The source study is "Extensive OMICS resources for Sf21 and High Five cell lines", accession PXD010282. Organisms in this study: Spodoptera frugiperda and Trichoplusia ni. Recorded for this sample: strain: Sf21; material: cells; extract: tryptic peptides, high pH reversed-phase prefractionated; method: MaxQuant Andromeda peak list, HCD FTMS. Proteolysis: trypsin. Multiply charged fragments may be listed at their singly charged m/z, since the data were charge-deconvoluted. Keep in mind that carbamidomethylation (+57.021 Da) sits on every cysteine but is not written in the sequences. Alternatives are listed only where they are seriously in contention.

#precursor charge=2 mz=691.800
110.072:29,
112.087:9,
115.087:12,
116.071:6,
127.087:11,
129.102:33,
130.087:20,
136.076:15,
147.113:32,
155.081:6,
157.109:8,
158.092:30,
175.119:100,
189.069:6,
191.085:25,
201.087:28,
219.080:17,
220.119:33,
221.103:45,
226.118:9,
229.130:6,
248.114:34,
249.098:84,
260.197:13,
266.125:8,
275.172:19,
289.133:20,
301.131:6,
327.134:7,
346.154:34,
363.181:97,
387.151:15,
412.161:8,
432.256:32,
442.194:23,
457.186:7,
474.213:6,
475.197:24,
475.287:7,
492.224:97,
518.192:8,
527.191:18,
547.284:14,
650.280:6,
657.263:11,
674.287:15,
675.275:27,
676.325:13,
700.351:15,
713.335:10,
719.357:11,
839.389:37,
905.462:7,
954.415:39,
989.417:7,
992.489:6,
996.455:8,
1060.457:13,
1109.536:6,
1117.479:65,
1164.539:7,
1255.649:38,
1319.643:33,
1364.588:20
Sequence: QHYDYEDSVAR
Confidence in the match: 0.99
Modifications: none; Molecular formula: C59H83N17O22; Theoretical neutral mass: 1381.5899 Da; Matched intensity: 38%; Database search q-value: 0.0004; Precursor neutral mass: 1381.585 Da; Residues the ladder does not order: Q1-H2, S8-A10
Fragment matches: 175.119 is y1, 432.256 is y4, 547.284 is y5, 676.325 is y6, 839.389 is y7, 954.415 is y8, 1117.479 is y9, 266.125 is b2, 157.109 is y1-H2O, 158.092 is y1-NH3, 229.130 is y2-NH3, 248.114 is b2-H2O, 249.098 is b2-NH3, 412.161 is b3-NH3, 527.191 is b4-NH3, 110.072 is immonium H, 112.087 is immonium R-NH3, 136.076 is immonium Y